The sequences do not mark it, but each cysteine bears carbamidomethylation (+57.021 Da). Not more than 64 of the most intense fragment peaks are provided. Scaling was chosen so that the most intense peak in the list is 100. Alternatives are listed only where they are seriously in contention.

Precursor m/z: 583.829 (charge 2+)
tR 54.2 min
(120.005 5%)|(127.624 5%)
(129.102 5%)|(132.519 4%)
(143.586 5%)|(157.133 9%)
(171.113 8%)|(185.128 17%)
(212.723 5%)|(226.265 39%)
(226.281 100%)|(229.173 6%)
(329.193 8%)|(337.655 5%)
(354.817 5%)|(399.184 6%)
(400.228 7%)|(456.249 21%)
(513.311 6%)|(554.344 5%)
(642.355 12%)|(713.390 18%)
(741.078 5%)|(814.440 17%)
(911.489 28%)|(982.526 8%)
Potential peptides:
1) ALAPTAELAPGR [0.99]
PTMs: none
Formula: C51H87N15O16
Theoretical neutral mass: 1165.6455 Da
Intensity explained: 44%
Bond coverage: 8 of 11
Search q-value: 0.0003
Protein: tRNA ligase phosphodiesterase domain-containing protein (CHLRE_07g352800v5, A0A2K3DLH3)
Position in protein: 732-743
Species: Chlamydomonas reinhardtii
Measured neutral mass: 1165.643 Da
Residues the ladder does not order: A1-L2, P10-R12
Peaks accounted for: y(9) 911.489, y(9)(2+) 456.249, y(7) 713.390, b(2) 185.128, y(8) 814.440, y(6) 642.355, a(2) 157.133, y(10) 982.526, y(3) 329.193, y(4) 400.228, internal PTAE 399.184, y(5) 513.311

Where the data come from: Organisms in this study: Synechocystis sp. PCC 6803 and Chlamydomonas reinhardtii. The sample: extract: co-immunoprecipitation eluate, in-gel trypsin digest. Digestion enzyme: trypsin. Peptides were fragmented with HCD.